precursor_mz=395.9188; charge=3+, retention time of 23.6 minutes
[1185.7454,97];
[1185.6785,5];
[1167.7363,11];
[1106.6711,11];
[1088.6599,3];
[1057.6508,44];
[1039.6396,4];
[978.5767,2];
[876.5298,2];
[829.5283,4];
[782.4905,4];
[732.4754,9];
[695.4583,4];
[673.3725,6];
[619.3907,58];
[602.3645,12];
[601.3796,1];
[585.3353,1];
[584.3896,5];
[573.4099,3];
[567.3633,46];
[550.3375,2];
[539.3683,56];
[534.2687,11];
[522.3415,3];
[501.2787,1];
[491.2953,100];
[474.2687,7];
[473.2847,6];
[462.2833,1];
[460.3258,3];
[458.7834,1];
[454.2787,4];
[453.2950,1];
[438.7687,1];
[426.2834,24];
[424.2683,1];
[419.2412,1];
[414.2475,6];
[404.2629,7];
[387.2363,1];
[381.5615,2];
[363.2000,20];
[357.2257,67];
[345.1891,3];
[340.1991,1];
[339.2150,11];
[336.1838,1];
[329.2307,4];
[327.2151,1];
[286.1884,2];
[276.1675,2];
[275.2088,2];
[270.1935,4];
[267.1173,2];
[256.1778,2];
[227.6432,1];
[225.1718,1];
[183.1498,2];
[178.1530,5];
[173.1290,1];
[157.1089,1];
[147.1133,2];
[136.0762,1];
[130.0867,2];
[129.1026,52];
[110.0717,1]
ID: RLSPLKSTRK (very strong)
Formula: C51H96N18O14
Calculated monoisotopic mass: 1184.7353 Da
Explained intensity: 78%
Source protein: Protein hinderin (KIAA1328, Q86T90)
Location: 545-554
Organism: Homo sapiens
Residues whose order the peaks leave open: R1-L2, T8-R9
Peak assignments:
129.10: y1-18
130.09: y1-17
147.11: y1
227.64: b4^2
270.19: b2
286.19: y2-17
329.23: a3
339.22: b3-18
340.20: b3-17
345.19: int. STR
357.23: b3
387.24: y3-17
404.26: y3
426.28: a4
454.28: b4
458.78: y8^2
473.28: y4-18
474.27: y4-17
491.30: y4
539.37: a5
550.34: b5-17
567.36: b5
601.38: y5-18
602.36: y5-17
619.39: y5
695.46: b6
732.48: y6
782.49: b7
829.53: y7
1039.64: b9
1185.75: parent

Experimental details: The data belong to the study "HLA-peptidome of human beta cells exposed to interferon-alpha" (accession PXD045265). The analysed material came from Homo sapiens. Conditions of this sample: strain: ECN90 beta-cell line; material: pancreatic beta cells; treatment: interferon-alpha; fraction: even HPLC fractions pool. The peptides were analyzed without enzymatic digestion. The instrument used was Q Exactive HF.